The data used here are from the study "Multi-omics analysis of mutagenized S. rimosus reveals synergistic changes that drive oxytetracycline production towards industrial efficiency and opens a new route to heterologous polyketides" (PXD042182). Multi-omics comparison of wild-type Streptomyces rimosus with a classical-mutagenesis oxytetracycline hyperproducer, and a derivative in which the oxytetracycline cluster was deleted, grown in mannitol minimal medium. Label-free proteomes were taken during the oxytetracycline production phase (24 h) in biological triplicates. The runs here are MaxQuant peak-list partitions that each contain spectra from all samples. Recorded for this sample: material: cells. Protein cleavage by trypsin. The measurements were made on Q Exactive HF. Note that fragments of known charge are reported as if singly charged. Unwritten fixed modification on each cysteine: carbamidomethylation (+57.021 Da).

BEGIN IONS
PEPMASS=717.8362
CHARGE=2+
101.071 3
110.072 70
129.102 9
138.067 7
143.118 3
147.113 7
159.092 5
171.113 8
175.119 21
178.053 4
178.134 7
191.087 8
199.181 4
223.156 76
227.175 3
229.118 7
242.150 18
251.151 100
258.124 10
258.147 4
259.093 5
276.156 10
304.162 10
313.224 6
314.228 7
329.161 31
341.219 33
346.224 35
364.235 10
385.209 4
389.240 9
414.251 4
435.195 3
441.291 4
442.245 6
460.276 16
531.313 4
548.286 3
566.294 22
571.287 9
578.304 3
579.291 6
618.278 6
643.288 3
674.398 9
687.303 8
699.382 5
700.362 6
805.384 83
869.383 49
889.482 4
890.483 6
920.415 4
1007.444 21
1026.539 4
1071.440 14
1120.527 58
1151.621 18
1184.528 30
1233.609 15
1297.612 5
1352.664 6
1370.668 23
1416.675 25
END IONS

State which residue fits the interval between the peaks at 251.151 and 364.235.
The gap equals 113.084 and corresponds to leucine or isoleucine (L/I), which has a residue mass of 113.084.

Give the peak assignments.
175.119 (y1 +R); 643.288 (y5); 869.383 (y7 +PE); 435.195 (y7(2+)); 1071.440 (y9 +SD); 1184.528 (y10 +L); 1297.612 (y11 +L); 251.151 (b2 +HL); 364.235 (b3 +L); 566.294 (b5 +SD); 579.291 (y5-64); 805.384 (y7-64); 920.415 (y8-64); 1007.444 (y9-64); 1120.527 (y10-64); 1233.609 (y11-64); 346.224 (b3-18); 548.286 (b5-18); 223.156 (a2); 199.181 (internal-LL-28); 227.175 (internal-LL); 110.072 (imm H)

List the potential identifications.
#1 HLLSDPEYGTM(ox)R	99%

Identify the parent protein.
Alkyl hydroperoxide reductase AhpD (ahpD2, A0ABY3Z023), residues 89 to 100.